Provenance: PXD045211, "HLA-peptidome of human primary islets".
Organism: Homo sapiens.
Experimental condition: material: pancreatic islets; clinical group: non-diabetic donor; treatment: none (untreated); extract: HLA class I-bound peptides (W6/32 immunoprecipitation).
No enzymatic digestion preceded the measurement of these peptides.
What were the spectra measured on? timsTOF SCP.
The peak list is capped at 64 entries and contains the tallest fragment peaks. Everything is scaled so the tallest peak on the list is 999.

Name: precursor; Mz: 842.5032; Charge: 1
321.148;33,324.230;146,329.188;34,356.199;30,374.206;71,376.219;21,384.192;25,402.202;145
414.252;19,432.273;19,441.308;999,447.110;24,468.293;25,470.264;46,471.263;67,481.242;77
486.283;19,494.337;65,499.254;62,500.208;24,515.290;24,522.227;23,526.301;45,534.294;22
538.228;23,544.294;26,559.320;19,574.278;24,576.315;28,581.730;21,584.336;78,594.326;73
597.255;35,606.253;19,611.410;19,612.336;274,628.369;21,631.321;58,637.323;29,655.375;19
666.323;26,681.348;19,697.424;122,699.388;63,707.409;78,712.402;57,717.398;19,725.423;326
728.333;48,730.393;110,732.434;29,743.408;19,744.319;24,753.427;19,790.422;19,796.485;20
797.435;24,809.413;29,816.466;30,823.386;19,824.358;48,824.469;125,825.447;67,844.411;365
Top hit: GKESPLLV [45%] or SGSGLPLLV [45%]
More than one peptide fits the precursor and some of the fragments.
Ion assignments (first sequence): 441.308 = y4, 402.202 = b4, 499.254 = b5, 612.336 = b6, 725.423 = b7, 384.192 = b4-H2O, 481.242 = b5-H2O, 594.326 = b6-H2O, 707.409 = b7-H2O, 374.206 = a4, 471.263 = a5, 584.336 = a6, 697.424 = a7, 324.230 = int. PLL